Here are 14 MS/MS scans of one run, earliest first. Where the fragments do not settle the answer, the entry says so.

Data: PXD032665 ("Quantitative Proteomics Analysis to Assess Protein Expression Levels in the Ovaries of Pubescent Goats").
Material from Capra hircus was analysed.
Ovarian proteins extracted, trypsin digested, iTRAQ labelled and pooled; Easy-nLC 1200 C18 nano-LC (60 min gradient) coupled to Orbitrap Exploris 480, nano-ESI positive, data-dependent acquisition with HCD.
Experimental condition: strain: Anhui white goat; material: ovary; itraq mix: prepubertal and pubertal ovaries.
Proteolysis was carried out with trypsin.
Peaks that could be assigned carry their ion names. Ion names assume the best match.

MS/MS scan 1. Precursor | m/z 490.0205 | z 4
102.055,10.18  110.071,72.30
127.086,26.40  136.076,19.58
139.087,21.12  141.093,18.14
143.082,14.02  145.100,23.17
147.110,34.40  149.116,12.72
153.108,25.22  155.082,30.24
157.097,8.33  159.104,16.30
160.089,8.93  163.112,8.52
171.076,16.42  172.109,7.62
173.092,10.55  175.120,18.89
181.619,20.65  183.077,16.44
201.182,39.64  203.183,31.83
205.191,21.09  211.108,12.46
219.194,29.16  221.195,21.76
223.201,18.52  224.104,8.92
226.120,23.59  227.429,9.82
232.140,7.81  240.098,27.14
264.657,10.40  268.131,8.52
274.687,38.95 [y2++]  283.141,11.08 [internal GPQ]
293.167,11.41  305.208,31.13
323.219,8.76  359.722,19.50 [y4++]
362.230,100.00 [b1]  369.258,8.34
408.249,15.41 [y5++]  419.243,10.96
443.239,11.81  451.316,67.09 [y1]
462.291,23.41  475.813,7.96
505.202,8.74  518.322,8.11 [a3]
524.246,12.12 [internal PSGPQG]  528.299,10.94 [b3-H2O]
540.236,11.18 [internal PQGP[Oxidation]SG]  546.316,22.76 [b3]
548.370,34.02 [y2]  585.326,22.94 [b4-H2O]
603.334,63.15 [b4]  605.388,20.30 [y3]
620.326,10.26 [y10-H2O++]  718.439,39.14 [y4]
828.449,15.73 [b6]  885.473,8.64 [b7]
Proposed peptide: [iTRAQ8plex]-GPSGPQGP[Oxidation]SGPP[Oxidation]GPK[iTRAQ8plex]
Estimated probability: 0.60
Also possible: [iTRAQ8plex]-GPSGPQGPSGP[Oxidation]P[Oxidation]GPK[iTRAQ8plex] [0.10]; another sequence or form [0.30]
The site of the modification is ambiguous.

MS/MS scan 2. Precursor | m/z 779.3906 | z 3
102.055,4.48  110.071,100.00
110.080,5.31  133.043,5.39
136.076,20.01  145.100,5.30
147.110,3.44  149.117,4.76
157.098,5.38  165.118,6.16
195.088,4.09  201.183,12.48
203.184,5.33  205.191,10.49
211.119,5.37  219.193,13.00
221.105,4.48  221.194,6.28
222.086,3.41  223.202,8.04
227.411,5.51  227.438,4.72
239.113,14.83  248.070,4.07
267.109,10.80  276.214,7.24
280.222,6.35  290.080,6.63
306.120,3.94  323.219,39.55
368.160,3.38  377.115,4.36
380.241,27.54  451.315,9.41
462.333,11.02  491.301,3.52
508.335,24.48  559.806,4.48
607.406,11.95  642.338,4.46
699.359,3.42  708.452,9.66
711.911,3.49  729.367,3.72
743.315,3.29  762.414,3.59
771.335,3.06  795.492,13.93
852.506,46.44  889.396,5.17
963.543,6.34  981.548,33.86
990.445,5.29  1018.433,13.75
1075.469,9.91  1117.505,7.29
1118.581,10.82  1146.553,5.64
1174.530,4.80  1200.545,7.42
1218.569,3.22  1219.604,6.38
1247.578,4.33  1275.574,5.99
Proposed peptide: not identified

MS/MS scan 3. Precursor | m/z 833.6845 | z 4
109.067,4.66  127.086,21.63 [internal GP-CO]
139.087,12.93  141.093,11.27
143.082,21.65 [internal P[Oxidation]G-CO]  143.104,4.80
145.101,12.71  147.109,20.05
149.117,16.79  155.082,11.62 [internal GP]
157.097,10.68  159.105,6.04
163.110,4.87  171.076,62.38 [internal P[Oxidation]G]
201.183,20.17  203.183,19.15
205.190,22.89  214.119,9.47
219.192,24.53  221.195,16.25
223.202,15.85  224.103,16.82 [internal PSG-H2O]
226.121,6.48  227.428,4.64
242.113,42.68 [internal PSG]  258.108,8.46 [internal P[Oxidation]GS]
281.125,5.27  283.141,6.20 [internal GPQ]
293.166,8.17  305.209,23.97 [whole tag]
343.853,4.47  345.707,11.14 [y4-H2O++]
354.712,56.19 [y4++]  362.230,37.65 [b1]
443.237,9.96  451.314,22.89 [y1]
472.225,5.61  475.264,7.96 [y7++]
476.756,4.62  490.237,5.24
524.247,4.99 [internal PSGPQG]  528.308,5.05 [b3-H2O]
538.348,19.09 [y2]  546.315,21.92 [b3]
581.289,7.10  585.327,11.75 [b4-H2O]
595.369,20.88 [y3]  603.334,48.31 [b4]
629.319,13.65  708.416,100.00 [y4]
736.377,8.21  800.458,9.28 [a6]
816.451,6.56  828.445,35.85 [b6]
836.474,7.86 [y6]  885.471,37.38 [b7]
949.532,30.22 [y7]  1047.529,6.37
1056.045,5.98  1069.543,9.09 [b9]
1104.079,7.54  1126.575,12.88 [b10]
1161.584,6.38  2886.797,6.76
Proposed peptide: [iTRAQ8plex]-GPSGPQGPSGPP[Oxidation]GP[Oxidation]K[iTRAQ8plex]GNSGEP[Oxidation]GAP[Oxidation]GSK[iTRAQ8plex]
Estimated probability: 0.35
Also possible: [iTRAQ8plex]-GPSGPQGPSGP[Oxidation]P[Oxidation]GPK[iTRAQ8plex]GNSGEP[Oxidation]GAP[Oxidation]GSK[iTRAQ8plex] [0.35]; another sequence or form [0.30]
The site of the modification is ambiguous.

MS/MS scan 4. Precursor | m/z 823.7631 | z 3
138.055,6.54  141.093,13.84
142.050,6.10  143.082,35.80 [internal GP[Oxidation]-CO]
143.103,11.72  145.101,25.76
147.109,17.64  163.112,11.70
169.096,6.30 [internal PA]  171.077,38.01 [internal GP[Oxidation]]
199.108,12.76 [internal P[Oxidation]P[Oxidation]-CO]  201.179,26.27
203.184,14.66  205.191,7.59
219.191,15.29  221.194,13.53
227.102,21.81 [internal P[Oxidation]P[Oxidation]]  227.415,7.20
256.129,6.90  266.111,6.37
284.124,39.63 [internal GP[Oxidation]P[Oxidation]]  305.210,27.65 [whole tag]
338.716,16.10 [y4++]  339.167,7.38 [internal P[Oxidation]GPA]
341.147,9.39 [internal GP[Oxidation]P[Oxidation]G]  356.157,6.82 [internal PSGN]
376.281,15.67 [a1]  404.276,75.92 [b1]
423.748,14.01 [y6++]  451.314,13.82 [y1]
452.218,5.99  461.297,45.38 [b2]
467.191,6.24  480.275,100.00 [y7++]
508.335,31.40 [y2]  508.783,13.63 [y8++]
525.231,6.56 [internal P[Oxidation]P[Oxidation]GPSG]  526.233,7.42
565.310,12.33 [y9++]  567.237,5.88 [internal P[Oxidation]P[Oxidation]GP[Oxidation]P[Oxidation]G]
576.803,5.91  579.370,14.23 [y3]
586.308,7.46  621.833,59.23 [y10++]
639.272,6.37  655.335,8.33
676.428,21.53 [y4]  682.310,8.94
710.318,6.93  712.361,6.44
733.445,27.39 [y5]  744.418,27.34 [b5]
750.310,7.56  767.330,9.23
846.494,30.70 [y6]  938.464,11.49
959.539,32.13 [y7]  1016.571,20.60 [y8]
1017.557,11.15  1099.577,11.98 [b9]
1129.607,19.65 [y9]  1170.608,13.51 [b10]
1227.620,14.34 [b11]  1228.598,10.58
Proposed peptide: [iTRAQ8plex]-VGP[Oxidation]P[Oxidation]GPSGNAGP[Oxidation]P[Oxidation]GP[Oxidation]P[Oxidation]GPAGK[iTRAQ8plex]
Estimated probability: 0.70
Also possible: another sequence or form [0.30]

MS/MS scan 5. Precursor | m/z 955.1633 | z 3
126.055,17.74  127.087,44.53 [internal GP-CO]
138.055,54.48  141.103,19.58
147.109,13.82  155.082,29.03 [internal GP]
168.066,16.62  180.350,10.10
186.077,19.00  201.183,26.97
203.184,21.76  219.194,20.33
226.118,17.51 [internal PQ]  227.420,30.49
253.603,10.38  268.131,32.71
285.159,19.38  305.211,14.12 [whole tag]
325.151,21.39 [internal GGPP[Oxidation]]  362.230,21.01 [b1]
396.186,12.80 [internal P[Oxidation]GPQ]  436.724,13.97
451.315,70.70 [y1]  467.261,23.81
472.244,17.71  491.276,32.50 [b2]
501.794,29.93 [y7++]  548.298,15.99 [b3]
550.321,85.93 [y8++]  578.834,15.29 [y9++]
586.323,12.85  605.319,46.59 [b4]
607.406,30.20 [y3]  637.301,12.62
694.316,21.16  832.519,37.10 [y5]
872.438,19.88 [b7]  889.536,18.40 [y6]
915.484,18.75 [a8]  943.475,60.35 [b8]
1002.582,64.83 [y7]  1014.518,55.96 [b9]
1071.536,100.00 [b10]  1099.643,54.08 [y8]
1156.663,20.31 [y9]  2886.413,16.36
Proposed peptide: [iTRAQ8plex]-GEGGPP[Oxidation]GAAGPP[Oxidation]GGSGPAGPP[Oxidation]GPQGVK[iTRAQ8plex]
Estimated probability: 0.60
Also possible: another sequence or form [0.40]

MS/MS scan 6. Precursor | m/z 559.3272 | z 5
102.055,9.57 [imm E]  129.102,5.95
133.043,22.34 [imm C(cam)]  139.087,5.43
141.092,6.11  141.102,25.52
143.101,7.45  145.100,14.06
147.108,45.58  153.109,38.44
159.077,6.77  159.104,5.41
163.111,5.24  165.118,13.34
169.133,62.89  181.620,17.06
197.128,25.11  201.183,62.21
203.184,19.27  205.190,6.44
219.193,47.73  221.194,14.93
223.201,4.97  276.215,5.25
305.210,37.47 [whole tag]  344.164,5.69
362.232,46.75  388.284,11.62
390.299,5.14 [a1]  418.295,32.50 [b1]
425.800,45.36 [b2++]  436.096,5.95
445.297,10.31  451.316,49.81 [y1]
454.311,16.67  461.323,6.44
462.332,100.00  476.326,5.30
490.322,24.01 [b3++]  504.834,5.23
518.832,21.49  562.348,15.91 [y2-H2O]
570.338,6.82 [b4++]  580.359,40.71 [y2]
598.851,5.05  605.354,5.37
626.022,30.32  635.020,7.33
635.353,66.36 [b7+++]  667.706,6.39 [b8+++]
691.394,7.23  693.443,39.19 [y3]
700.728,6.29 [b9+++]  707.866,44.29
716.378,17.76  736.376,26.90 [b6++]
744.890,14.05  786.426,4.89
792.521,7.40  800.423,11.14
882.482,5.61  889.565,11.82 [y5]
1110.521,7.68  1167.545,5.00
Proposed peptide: [iTRAQ8plex]-LK[iTRAQ8plex]EC[Carbamidomethyl]C[Carbamidomethyl]D[Carbamidomethyl]K[iTRAQ8plex]PVLEK[iTRAQ8plex]
Estimated probability: 0.50
Also possible: [iTRAQ8plex]-LK[iTRAQ8plex]E[Carbamidomethyl]C[Carbamidomethyl]C[Carbamidomethyl]DK[iTRAQ8plex]PVLEK[iTRAQ8plex] [0.25]; another sequence or form [0.25]
The site of the modification is ambiguous.

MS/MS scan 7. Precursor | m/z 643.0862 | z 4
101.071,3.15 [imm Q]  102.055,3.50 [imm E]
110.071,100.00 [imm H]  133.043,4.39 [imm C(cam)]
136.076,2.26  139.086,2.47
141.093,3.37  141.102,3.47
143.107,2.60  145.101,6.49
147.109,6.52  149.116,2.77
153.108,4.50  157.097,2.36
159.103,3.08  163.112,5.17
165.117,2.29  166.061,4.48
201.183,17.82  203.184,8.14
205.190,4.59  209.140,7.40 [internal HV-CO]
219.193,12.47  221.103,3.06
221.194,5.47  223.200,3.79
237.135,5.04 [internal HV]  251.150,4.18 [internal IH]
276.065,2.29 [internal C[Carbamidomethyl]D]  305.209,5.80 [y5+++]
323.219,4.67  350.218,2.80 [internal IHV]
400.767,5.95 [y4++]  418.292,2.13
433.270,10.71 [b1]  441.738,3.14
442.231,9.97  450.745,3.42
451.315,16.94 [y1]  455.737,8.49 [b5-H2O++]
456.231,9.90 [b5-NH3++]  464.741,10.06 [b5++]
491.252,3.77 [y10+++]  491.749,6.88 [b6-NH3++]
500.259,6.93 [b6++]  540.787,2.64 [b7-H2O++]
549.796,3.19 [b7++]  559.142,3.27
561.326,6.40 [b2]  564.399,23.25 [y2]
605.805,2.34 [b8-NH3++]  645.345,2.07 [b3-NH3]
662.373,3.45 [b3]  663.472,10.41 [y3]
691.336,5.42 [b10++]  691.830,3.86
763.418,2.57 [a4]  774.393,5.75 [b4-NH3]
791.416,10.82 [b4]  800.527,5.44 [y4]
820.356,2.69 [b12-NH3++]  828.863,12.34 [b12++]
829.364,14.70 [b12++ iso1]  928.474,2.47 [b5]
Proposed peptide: [iTRAQ8plex]-QQTEHAVEGD[Dehydrated]C[Carbamidomethyl]DIHVLK[iTRAQ8plex]
Estimated probability: 0.50
Also possible: [iTRAQ8plex]-QQTEHAVE[Dehydrated]GDC[Carbamidomethyl]DIHVLK[iTRAQ8plex] [0.25]; [iTRAQ8plex]-QQTEHAVEGDC[Carbamidomethyl]D[Dehydrated]IHVLK[iTRAQ8plex] [0.10]
The site of the modification is ambiguous.

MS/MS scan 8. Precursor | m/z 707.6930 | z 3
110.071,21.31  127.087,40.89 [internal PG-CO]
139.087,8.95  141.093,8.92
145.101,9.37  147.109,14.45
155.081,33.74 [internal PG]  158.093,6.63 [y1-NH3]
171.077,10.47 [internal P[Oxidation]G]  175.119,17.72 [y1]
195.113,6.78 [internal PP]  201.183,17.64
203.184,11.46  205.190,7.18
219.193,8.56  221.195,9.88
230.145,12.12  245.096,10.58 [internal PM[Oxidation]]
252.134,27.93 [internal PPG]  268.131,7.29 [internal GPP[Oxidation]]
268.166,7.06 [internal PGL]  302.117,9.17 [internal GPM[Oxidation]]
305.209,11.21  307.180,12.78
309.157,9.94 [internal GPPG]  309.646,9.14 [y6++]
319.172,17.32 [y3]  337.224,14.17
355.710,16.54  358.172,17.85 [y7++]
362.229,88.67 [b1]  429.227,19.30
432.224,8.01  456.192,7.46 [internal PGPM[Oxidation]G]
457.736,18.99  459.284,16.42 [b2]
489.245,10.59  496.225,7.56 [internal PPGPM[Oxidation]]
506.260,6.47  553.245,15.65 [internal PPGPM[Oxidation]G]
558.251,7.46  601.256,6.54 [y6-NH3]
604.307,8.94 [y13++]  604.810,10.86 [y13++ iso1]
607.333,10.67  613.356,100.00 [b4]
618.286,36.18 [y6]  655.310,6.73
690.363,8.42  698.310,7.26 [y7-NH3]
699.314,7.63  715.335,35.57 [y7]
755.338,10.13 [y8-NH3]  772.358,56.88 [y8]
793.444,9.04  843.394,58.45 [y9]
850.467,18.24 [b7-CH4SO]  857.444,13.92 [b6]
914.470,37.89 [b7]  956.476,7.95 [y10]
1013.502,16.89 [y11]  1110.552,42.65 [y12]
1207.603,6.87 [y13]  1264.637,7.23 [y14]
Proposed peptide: [iTRAQ8plex]-GPPGPM[Oxidation]GPPGLAGPP[Oxidation]GESGR
Estimated probability: 0.65
Also possible: [iTRAQ8plex]-GPPGP[Oxidation]MGPPGLAGPP[Oxidation]GESGR [0.05]; another sequence or form [0.30]
The site of the modification is ambiguous.

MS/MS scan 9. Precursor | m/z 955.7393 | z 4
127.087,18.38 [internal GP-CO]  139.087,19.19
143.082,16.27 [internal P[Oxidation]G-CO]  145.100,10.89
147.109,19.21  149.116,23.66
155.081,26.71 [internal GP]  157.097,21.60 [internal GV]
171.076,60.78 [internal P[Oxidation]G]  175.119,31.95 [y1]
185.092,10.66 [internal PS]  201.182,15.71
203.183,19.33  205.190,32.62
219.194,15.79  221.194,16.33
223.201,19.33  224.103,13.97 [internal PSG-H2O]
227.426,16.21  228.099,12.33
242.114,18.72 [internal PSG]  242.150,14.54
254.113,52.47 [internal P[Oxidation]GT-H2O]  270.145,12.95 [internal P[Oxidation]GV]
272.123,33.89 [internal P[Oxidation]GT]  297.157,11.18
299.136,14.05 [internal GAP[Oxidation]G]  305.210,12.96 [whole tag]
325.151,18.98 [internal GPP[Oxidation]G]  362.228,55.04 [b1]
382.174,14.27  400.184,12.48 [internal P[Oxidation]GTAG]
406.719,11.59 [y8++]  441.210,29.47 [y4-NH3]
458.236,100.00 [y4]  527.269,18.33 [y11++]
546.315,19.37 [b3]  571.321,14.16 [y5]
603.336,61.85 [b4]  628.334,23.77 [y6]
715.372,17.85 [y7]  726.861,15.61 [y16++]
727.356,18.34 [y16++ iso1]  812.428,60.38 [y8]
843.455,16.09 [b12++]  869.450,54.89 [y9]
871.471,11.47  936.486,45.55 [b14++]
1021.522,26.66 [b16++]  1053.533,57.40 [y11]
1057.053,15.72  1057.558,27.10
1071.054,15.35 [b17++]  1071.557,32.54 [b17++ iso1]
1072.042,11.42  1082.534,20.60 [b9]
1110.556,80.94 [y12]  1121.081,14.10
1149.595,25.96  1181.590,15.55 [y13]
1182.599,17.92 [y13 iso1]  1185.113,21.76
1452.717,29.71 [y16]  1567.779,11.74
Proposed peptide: [iTRAQ8plex]-GPSGPP[Oxidation]GPDGNK[iTRAQ8plex]GEP[Oxidation]GVVGAP[Oxidation]GTAGPSGPSGLPGER
Estimated probability: 0.65
Also possible: another sequence or form [0.35]

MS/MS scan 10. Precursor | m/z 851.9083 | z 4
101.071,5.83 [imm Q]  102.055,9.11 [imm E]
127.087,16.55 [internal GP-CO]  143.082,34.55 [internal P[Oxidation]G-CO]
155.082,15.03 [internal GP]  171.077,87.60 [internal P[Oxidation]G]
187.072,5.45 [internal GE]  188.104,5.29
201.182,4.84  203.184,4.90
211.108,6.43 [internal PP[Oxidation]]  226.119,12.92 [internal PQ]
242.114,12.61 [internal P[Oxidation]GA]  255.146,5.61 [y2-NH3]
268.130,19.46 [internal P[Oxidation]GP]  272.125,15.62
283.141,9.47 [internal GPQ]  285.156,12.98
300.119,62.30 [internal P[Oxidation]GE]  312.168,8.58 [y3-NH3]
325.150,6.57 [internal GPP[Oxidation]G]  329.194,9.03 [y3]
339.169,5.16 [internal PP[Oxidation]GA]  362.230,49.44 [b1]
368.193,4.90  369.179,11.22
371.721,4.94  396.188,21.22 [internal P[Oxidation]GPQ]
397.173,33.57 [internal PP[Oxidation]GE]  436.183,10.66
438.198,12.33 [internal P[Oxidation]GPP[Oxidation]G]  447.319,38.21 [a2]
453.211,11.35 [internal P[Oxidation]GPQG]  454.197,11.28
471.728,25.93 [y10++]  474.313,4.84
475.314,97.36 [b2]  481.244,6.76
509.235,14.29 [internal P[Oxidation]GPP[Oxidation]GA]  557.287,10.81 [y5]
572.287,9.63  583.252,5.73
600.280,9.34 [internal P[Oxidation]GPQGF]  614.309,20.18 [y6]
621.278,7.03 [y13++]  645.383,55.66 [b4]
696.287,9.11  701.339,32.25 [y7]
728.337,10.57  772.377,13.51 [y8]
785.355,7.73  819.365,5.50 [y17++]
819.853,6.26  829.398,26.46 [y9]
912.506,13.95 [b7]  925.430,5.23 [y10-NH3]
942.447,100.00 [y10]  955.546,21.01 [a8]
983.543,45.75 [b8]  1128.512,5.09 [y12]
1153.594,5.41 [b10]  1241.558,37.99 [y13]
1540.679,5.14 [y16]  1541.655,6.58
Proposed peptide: [iTRAQ8plex]-GLP[Oxidation]GPP[Oxidation]GAP[Oxidation]GPQGFQGPP[Oxidation]GEP[Oxidation]GEP[Oxidation]GASGPMGPR
Estimated probability: 0.65
Also possible: another sequence or form [0.35]

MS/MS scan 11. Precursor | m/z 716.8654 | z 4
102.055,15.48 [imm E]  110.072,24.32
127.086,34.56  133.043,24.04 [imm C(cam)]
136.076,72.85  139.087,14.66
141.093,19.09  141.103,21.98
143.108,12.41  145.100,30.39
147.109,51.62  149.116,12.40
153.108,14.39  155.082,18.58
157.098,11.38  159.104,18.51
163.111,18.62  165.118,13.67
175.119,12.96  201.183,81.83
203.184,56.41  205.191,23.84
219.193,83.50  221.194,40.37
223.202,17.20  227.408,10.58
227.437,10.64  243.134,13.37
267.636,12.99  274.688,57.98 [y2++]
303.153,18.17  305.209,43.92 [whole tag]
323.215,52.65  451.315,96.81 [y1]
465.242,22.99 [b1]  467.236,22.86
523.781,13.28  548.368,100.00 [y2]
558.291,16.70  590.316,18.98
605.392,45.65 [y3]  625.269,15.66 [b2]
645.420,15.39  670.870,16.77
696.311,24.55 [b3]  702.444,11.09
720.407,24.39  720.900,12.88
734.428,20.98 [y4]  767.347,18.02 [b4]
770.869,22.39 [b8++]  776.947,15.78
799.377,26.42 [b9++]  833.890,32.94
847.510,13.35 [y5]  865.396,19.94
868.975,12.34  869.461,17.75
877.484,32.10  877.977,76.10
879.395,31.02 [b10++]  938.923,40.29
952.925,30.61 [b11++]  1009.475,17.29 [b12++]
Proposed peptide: [iTRAQ8plex]-C[Carbamidomethyl]C[Carbamidomethyl]AADD[Dehydrated]K[iTRAQ8plex]EGC[Carbamidomethyl]FLLEGPK[iTRAQ8plex]
Estimated probability: 0.35
Also possible: [iTRAQ8plex]-C[Carbamidomethyl]C[Carbamidomethyl]AAD[Dehydrated]DK[iTRAQ8plex]EGC[Carbamidomethyl]FLLEGPK[iTRAQ8plex] [0.35]; [iTRAQ8plex]-C[Carbamidomethyl]C[Carbamidomethyl]AADDK[iTRAQ8plex]E[Dehydrated]GC[Carbamidomethyl]FLLEGPK[iTRAQ8plex] [0.20]
The site of the modification is ambiguous.

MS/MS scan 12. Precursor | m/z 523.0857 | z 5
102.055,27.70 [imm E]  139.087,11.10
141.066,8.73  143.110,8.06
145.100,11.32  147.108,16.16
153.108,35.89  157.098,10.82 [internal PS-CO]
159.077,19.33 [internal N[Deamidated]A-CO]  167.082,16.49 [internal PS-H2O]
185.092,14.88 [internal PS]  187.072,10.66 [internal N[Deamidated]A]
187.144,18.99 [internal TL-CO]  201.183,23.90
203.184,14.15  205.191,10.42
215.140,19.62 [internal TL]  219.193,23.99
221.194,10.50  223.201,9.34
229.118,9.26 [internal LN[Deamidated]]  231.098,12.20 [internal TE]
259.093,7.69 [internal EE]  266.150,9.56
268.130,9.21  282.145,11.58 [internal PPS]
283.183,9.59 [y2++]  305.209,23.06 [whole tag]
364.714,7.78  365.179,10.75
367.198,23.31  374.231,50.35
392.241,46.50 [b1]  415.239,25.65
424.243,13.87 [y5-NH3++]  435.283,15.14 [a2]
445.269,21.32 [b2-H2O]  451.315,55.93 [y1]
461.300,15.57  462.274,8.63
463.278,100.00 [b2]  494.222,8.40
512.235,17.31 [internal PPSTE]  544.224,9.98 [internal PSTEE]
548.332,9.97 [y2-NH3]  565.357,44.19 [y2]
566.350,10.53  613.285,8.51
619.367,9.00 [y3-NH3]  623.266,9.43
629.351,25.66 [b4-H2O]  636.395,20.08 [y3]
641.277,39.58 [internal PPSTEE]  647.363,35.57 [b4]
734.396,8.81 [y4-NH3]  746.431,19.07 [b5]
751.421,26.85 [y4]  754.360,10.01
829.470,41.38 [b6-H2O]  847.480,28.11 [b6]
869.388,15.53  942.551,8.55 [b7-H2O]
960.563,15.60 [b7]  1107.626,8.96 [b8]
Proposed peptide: [iTRAQ8plex]-SAPSVTLFPPSTEELN[Deamidated]ANK[iTRAQ8plex]
Estimated probability: 0.99
Also possible: none
Molecular formula: C102[13C]14H187N27[15N]2O38

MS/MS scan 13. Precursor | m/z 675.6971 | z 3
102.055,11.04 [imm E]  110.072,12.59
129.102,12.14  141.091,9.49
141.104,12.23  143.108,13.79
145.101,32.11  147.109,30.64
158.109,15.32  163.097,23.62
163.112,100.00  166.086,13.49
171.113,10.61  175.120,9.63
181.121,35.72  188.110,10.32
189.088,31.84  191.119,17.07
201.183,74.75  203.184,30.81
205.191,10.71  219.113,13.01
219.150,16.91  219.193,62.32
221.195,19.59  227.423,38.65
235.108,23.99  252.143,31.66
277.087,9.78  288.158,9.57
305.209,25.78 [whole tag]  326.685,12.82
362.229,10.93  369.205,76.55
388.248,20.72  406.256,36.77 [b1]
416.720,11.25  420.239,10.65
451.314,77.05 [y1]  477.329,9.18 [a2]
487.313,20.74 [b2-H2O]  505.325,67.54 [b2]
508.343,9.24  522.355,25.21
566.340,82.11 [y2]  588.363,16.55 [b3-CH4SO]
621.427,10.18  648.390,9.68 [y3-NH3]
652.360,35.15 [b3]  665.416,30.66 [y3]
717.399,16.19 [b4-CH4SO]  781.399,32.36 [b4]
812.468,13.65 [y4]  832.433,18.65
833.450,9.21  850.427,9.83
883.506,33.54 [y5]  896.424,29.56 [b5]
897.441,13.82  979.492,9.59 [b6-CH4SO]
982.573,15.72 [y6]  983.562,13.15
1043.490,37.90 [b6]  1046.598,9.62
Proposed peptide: [iTRAQ8plex]-TVM[Oxidation]EN[Deamidated]FVAFVDK[iTRAQ8plex]
Estimated probability: 0.99
Also possible: none
Molecular formula: C78[13C]14H145N19[15N]2O27S

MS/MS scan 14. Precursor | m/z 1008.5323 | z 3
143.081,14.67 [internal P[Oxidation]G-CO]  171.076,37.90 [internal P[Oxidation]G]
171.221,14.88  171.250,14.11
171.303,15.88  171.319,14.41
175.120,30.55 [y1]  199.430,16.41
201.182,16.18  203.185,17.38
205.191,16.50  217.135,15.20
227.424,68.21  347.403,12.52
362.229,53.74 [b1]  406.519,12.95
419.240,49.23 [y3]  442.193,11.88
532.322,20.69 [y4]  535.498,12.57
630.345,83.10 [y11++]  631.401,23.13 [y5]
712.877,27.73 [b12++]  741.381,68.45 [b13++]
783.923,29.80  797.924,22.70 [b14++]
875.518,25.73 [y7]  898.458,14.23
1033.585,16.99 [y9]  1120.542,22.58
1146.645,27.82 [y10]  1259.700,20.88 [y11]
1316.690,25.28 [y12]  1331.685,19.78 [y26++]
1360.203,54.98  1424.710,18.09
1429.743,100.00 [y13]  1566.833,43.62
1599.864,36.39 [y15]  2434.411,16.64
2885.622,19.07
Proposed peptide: [iTRAQ8plex]-GPP[Oxidation]GRP[Oxidation]GLP[Oxidation]GADGLP[Oxidation]GP[Oxidation]P[Oxidation]GTMLVLPFR
Estimated probability: 0.60
Also possible: another sequence or form [0.40]